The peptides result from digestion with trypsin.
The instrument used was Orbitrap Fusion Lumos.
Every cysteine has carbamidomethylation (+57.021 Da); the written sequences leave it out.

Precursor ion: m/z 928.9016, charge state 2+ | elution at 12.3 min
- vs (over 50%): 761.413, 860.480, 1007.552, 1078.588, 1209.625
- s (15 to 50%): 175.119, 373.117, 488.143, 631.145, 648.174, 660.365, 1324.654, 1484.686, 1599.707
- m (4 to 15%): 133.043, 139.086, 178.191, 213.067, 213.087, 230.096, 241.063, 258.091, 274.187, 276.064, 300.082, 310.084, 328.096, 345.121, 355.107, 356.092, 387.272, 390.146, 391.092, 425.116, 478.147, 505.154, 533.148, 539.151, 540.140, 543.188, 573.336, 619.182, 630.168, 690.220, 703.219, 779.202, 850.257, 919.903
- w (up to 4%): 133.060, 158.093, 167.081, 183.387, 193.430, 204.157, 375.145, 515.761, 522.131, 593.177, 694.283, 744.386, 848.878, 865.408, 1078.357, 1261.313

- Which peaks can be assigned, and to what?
  133.043 a1, 158.093 y1-NH3, 175.119 y1, 213.087 internal-PD, 230.096 a2, 258.091 b2, 274.187 y2, 276.064 internal-DC, 345.121 a3, 355.107 b3-H2O, 373.117 b3, 387.272 y3, 391.092 internal-DCD, 488.143 internal-PDCD, 505.154 a4, 522.131 internal-DCDM, 533.148 b4, 573.336 y5, 619.182 internal-PDCDM, 630.168 b5-H2O, 648.174 b5, 660.365 y6, 690.220 internal-PDCDMA, 744.386 y7-NH3, 761.413 y7, 848.878 y15++, 850.257 b7, 860.480 y8, 919.903 precursor-H2O++, 1007.552 y9, 1078.588 y10, 1209.625 y11, 1324.654 y12, 1484.686 y13, 1599.707 y14

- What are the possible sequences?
  CPDCDMAFVTSGELVR
Match confidence: confident, 99%
Not ruled out: -

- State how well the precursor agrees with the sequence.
  Against the calculated m/z of 928.9024, the error is -0.9 ppm.

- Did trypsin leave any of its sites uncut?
  There are none.

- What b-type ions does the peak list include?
  b2, b3, b4, b5 and b7.

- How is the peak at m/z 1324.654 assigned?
  The peak at m/z 1324.654 is the ion y12, which here means the last 12 residues (DMAFVTSGELVR), charge 1+.